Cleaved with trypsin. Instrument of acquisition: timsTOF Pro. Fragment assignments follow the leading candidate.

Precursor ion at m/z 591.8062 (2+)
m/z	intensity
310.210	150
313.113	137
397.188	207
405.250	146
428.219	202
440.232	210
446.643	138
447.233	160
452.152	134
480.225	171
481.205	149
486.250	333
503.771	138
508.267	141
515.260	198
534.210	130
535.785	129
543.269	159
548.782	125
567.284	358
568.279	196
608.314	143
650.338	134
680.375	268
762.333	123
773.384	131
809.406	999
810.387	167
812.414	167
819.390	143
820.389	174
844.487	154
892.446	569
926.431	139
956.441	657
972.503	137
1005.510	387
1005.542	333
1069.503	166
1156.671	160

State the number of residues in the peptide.
The peptide has 9 residues.

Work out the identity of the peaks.
y4 = 567.284, y5 = 680.375, y6 = 809.406, y7 = 956.441, y8-CH4SO = 1005.542

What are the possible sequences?
ILM(+15.99)ELQTYR
Confidence in the match: 0.99

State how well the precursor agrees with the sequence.
Against the calculated m/z of 591.8130, the error is -11.5 ppm.

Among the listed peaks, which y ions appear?
y4, y5, y6 and y7.